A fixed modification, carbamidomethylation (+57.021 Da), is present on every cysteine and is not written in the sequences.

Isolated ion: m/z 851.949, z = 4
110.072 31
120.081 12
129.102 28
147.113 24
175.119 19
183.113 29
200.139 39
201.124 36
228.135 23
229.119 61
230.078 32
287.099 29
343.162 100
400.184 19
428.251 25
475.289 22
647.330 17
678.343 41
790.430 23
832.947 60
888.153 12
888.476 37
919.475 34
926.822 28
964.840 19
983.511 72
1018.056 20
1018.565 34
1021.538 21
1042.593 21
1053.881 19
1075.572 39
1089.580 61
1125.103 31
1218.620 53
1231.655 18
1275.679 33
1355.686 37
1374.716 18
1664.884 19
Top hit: LDNLGNDLSNVVDKLEPVLHEGLETVDNTLK selected as M+1 - 90%
Modified residues: none
Molecular formula: C147H243N39O53
Calculated mass: 3402.7518 Da
Matched intensity: 77%
Source protein: BPI fold-containing family A member 2 (BPIFA2, Q96DR5)
Protein's organism: Homo sapiens
Measured neutral mass: 3403.767 Da (M+1 peak)
Ion assignments:
110.072 31 imm H
120.081 12 n/a
129.102 28 y1-H2O
147.113 24 y1
175.119 19 n/a
183.113 29 n/a
200.139 39 int NL-CO
201.124 36 a2
228.135 23 int NL
229.119 61 b2
230.078 32 int DN
287.099 29 int GND
343.162 100 b3
400.184 19 int DNLG
428.251 25 n/a
475.289 22 y4
647.330 17 n/a
678.343 41 y12 2+
790.430 23 y7
832.947 60 y15 2+
888.153 12 y24 3+
888.476 37 n/a
919.475 34 y8
926.822 28 n/a
964.840 19 n/a
983.511 72 y27 3+
1018.056 20 y18 2+
1018.565 34 y18 2+ 13C
1021.538 21 n/a
1042.593 21 n/a
1053.881 19 n/a
1075.572 39 y19 2+
1089.580 61 y10
1125.103 31 y20 2+
1218.620 53 y11
1231.655 18 y22 2+
1275.679 33 n/a
1355.686 37 y12
1374.716 18 n/a
1664.884 19 y15

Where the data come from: The sample material stems from Homo sapiens. Sample details: material: stimulated saliva; extract: LysC and trypsin digest; method: nano-LC C18 reversed phase, Q Exactive HF, top12 DDA HCD. Fragmented by HCD.